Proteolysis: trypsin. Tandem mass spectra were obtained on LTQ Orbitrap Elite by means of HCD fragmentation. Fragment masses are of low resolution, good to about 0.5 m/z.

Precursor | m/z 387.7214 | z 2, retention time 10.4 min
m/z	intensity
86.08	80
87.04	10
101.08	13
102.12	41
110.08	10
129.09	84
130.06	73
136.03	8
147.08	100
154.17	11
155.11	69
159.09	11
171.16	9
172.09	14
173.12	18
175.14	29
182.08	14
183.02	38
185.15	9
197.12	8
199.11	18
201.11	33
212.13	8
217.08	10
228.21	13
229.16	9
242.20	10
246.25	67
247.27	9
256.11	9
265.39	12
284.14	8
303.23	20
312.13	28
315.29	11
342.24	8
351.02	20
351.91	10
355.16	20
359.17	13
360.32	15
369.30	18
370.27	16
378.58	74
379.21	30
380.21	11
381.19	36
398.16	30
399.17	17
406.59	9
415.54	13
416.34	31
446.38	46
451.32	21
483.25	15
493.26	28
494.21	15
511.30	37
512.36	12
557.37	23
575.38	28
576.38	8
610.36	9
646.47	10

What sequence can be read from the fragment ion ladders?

The uncharged mass of the precursor at m/z 387.7214 (2+) is 773.428 Da.

From the C-terminus, the y series, with water plus one proton (19.018) as its origin:
y1 147.08: +128.06 = K/Q
y2 246.25: +99.17 = V
y4 446.38: +200.13 = maybe A + E, or C + P, or L/I + S, or T + V; order not shown
y5 575.38: +129.00 = E
y6 646.47: +71.09 = A
Difference between MH+ and the last y ion: 127.97 = K/Q

From these steps alone: (K/Q)AE[200.13 Da]V(K/Q).

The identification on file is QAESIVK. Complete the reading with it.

SI accounts for the 200.13 gap (calc. 200.116).
Calculated mass 773.428 Da; observed 773.428 Da.

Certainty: 99%
Peak labels: 147.08 = y1+, 129.09 = y1-H2O+, 86.08 = immonium L/I, 378.58 = p-H2O++, 246.25 = y2+, 446.38 = y4+, 511.30 = b5-H2O+, 416.34 = b4+, 575.38 = y5+, 312.13 = b3-NH3+, 557.37 = y5-H2O+, 182.08 = b2-H2O+, 172.09 = a2+, 101.08 = a1+, 228.21 = y2-H2O+, 512.36 = b5-H2O+ isotope, 646.47 = y6+, 610.36 = b6-H2O+, 576.38 = y5+ isotope